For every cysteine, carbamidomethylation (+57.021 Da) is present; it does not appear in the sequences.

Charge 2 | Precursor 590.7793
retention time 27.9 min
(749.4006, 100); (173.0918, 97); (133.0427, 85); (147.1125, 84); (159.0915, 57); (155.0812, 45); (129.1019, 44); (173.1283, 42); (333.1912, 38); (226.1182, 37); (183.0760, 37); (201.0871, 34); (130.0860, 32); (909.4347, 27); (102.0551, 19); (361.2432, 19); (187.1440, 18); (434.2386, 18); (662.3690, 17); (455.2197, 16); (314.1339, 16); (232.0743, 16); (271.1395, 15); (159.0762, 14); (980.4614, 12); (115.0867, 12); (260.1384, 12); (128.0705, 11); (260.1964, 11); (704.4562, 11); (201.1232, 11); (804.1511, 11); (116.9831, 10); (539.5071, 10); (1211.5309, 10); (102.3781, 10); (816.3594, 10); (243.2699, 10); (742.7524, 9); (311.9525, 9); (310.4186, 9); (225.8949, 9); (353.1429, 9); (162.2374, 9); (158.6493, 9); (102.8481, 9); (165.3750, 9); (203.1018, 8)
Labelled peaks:
102.06	a1
129.10	y1-H2O
130.09	y1-NH3
133.04	immonium C(cam)
147.11	y1
159.08	internal SA
173.09	a2
183.08	b2-H2O
201.09	b2
232.07	internal AC
260.20	y2
361.24	y3
455.22	y8++
662.37	y6
749.40	y7
909.43	y8
980.46	y9
Sequence: EAACSATETIK
Est. probability: 99%
Alternatives: -
Calculated mass: 1179.5442 Da
Mass error: -0.1 ppm
Share of listed intensity explained: 57%
Species: Brugia malayi
Order not shown by the fragments: E1-A2, A6-E8

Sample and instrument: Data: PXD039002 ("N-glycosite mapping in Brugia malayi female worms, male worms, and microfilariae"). The sample was prepared from Brugia malayi. The sample: material: whole worms; time: adult female; treatment: PNGase F deglycosylation in 18O water; extract: total tryptic peptides (no enrichment). Cleaved with trypsin. The fragmentation method was HCD, and the measurements were made on Q Exactive.